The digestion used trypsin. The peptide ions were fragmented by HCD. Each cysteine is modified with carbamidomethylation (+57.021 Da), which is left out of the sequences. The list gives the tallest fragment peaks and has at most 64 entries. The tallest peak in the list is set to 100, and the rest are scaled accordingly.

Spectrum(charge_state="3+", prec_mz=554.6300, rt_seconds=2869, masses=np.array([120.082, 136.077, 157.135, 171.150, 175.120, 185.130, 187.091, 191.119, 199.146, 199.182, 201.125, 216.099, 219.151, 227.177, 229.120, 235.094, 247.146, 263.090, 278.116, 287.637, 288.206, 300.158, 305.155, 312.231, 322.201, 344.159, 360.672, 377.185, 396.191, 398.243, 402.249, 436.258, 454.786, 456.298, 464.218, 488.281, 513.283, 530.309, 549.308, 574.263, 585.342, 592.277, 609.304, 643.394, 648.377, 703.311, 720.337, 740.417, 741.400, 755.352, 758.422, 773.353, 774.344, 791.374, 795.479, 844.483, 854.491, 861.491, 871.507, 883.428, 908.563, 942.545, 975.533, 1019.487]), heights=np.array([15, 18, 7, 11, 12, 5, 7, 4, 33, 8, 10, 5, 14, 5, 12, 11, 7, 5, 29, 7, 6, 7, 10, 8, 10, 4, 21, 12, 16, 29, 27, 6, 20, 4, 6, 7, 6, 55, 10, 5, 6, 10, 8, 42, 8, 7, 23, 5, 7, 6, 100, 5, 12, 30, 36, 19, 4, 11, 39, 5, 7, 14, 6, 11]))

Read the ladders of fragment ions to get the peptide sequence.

With a charge of 3+, the precursor at m/z 554.6300 amounts to 1660.868 Da as a neutral molecule.

y fragments, read from the C-terminus, starting with one water and one proton (19.018):
y1 175.120: +156.102 = R
y2 288.206: +113.086 = L/I
y3 402.249: +114.043 = N
y4 530.309: +128.060 = Q
y5 643.394: +113.085 = L/I
y6 758.422: +115.028 = D
y7 871.507: +113.085 = L/I
y8 942.545: +71.038 = A
Interval from the last y ion to the full peptide (MH+): 719.33 = a stretch of undetermined residues

b series, N-terminal end first, starting from the mass of a proton (1.007):
b2 278.116: +277.109 = a gap consistent with N + Y
b3 377.185: +99.069 = V
b4 464.218: +87.033 = S
b5 592.277: +128.059 = Q
b6 720.337: +128.060 = Q
b7 791.374: +71.037 = A
b9 1019.487: +228.113 = a gap consistent with D + L/I, or E + V, or M + P

Partial sequence: {277.109}VSQQALDLQNLR. L is written for L/I.

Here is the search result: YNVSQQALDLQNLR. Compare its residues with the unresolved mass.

The gap of 277.109 is YN, calculated 277.106.
The peptide's calculated mass is 1660.853 Da.

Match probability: 0.99
Matched peaks: 175.120 [y1] | 288.206 [y2] | 402.249 [y3] | 530.309 [y4] | 643.394 [y5] | 322.201 [y5^2] | 758.422 [y6] | 871.507 [y7] | 436.258 [y7^2] | 942.545 [y8] | 278.116 [b2] | 377.185 [b3] | 464.218 [b4] | 592.277 [b5] | 720.337 [b6] | 791.374 [b7] | 1019.487 [b9] | 513.283 [y4-NH3] | 740.417 [y6-H2O] | 741.400 [y6-NH3] | 574.263 [b5-H2O] | 703.311 [b6-NH3] | 774.344 [b7-NH3] | 157.135 [int AL-CO] | 185.130 [int AL] | 201.125 [int LD-CO] | 216.099 [int SQ] | 229.120 [int LD] | 300.158 [int ALD] | 344.159 [int SQQ] | 136.077 [Imm-Y]